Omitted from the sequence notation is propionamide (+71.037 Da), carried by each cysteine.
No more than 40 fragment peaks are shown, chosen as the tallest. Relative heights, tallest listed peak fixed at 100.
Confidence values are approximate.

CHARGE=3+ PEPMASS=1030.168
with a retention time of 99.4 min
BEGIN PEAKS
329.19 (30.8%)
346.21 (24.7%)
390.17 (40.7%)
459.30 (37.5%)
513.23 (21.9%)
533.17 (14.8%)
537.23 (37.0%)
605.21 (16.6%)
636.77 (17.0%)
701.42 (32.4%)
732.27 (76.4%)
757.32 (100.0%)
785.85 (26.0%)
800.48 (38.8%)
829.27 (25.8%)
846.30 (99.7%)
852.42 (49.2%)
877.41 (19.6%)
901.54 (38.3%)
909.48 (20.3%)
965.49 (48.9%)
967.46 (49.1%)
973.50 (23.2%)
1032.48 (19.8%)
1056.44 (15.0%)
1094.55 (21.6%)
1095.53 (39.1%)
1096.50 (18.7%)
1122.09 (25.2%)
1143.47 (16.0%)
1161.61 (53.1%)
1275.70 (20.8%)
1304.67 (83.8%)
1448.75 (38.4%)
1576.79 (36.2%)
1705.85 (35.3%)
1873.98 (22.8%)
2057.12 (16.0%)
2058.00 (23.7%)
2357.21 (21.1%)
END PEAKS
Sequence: CDQDAQNPLSAGLQGACLMETVELLQAK (prob. 0.99)
Molecular formula: C128H214N36O46S3
Share of listed intensity explained: 48%
Bonds covered: 14 of 27
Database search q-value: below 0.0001
Protein match: Dynactin subunit 2 (DCTN2, Q13561)
Species: Homo sapiens
Residues the ladder does not order: C1-D4, A5-Q6, P8-L9, A11-G12, L13-Q14, G15-A16, C17-L18, M19-E20, E23-L24, Q26-K28
Explained peaks:
329.19: y3-NH3
346.21: y3
459.30: y4
533.17: b4
701.42: y6
732.27: b6
800.48: y7
829.27: b7-NH3
846.30: b7
901.54: y8
909.48: y16++
973.50: y18++
1056.44: b9
1122.09: y21++
1143.47: b10
1161.61: y10
1448.75: y12
1576.79: y14
2357.21: y22

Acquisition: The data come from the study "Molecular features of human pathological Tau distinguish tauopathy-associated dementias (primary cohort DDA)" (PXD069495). This sample is of Homo sapiens origin. Recorded for this sample: material: cerebral cortex; clinical group: Alzheimer disease; extract: sarkosyl-insoluble fraction. The digest was prepared with trypsin. For these measurements the instrument was timsTOF Pro.